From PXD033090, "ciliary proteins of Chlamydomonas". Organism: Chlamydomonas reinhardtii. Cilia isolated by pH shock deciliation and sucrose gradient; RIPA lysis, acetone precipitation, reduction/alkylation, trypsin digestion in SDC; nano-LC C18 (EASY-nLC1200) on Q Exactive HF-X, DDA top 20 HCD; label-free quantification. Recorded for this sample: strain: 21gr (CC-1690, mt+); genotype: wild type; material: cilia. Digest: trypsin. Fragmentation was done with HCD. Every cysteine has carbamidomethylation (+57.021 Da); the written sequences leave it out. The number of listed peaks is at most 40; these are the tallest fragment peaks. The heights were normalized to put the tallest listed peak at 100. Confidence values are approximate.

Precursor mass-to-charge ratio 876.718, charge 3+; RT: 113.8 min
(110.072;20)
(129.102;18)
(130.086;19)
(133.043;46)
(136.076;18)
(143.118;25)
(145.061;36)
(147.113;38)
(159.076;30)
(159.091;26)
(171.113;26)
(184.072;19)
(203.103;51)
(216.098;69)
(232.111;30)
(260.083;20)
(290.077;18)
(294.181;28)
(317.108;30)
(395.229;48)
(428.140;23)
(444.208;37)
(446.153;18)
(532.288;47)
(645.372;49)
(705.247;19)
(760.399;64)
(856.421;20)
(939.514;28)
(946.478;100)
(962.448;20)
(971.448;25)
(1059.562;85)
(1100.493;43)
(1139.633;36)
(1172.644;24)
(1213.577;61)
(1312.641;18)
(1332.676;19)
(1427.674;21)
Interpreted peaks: y1 +K at 147.113; y2 +F at 294.181; y3 +T at 395.229; y4 +H at 532.288; y5 +L at 645.372; y6 +D at 760.399; y7 +W at 946.478; y8 +L at 1059.562; y9 +I at 1172.644; y10 +C at 1332.676; y17(2+) at 962.448; b2 +GS at 145.061; b4 +GD at 317.108; b5 +E at 446.153; b7 +CV at 705.247; y1-H2O at 129.102; y1-NH3 at 130.086; b3-H2O at 184.072; b5-H2O at 428.140; internal SA at 159.076; immonium H at 110.072; immonium C(cam) at 133.043; immonium W at 159.091
Proposed peptide: GSGDECVSASSDGSCILWDLHTFK (confident)
PTMs: only the fixed ones; Calculated monoisotopic mass: 2627.1268 Da; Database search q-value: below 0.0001; Order not fixed by the main ion series: G1-S2, G3-D4, C6-V7, S8-S14